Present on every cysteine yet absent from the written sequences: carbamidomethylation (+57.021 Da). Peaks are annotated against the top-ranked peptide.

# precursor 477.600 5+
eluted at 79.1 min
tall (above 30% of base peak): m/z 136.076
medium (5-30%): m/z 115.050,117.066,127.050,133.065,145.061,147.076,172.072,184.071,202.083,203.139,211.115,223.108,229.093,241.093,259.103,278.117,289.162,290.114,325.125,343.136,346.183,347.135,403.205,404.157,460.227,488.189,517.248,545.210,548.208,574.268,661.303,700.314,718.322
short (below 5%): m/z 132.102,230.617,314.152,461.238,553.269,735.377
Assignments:
115.05	b2
117.07	int GS-CO
127.05	int GS-H2O
136.08	immonium Y
145.06	int GS
172.07	b3
184.07	int GSG-H2O
202.08	int GSG
229.09	b4
230.62	y6(2+)
259.10	int GSGG
289.16	y3
325.13	b6-H2O
343.14	b6
346.18	y4
403.21	y5
460.23	y6
488.19	b7-H2O
517.25	y7
545.21	b8-H2O
574.27	y8
661.30	y9
700.31	y10-H2O
718.32	y10
Ranking:
1. GGGGGGYGSGGSSYGSGGGSYGSGGGGGGGR 90%
Mods: none | Share of listed intensity explained: 75% | Cleavages seen: 12 of 30 | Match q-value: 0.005 | Protein match: Keratin, type II cytoskeletal 1 (KRT1, P04264) | Location: 519-549 | Protein's organism: Homo sapiens

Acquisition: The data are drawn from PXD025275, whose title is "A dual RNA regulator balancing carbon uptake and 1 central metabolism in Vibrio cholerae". Sample species: Vibrio cholerae O1 biovar El Tor str. N16961. The sample: material: cell lysate immunoprecipitate; genotype: wild type with SPA-tagged vcdP over-expression plasmid; treatment: anti-FLAG pull-down; medium: LB; time: mid-log phase. The digesting enzyme was trypsin. Instrument and fragmentation method: Q Exactive Plus, HCD.